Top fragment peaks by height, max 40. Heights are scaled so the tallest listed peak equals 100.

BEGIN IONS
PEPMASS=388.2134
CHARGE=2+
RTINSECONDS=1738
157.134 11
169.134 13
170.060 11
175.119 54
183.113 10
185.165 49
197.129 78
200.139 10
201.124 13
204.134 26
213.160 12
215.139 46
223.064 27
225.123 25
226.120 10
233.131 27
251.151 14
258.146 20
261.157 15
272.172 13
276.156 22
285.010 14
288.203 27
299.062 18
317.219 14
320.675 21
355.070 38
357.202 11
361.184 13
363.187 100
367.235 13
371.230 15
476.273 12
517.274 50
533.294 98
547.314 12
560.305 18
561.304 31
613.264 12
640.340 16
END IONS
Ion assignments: 276.156: y2; 363.187: y3; 476.273: y4; 533.294: y5; 258.146: y2-H2O; 225.123: b2-H2O; 215.139: a2; 371.230: internal LGIS
First choice: ELGISEK
Posterior probability: 98%
Other candidates: -
Cleavages seen: 4 of 6 | Measured neutral mass: 774.412 Da | Order not shown by the fragments: E1-L2, E6-K7

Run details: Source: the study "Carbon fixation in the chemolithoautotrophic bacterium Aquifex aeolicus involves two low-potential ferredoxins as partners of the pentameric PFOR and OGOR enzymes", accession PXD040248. Taxon: Aquifex aeolicus. Conditions of this sample: strain: VF5; material: cells; medium: SME mineral medium with thiosulfate under H2/CO2; time: late exponential phase; extract: total protein extract (5% SDS), S-Trap digestion. enzyme=trypsin. Note that the data were acquired on Q Exactive with HCD fragmentation.